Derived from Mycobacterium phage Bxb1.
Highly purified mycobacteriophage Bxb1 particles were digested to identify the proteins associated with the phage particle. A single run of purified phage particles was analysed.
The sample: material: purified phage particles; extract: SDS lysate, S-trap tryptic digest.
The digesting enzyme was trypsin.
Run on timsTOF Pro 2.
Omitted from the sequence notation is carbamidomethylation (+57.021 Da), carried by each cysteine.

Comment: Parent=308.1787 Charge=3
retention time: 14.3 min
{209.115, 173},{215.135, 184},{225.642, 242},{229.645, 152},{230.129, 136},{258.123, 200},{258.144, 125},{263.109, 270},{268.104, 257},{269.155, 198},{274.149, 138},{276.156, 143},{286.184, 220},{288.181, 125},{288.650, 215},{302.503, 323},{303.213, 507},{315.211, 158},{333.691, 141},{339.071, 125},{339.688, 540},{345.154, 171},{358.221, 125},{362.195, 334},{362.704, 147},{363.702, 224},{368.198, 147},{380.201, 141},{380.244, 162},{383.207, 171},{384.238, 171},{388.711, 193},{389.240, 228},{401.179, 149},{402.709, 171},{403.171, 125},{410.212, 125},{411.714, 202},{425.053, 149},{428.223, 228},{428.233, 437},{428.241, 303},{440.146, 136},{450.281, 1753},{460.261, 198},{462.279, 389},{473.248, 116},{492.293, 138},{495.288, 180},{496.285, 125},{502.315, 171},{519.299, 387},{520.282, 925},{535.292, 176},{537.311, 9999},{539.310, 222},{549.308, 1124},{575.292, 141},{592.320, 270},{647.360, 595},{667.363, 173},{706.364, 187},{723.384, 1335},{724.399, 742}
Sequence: KAWSFKR [0.95]
Mods: none | Molecular formula: C44H67N13O9 | Intensity explained: 62% | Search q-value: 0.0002 | Source protein: Minor tail protein (23, Q9B098) | Taxon: Mycobacterium phage | Precursor neutral mass: 921.514 Da
Annotated peaks:
mz,ion
225.642,y_3^2
230.129,int(AW-CO)
258.123,int(AW)
269.155,y_4^2
286.184,y_2-NH3
302.503,prec-NH3^3
303.213,y_2
345.154,int(AWS)
358.221,a_3
362.195,y_5^2
388.711,y_6-H2O^2
450.281,y_3
473.248,b_4
519.299,y_4-H2O
520.282,y_4-NH3
537.311,y_4
706.364,y_5-NH3
723.384,y_5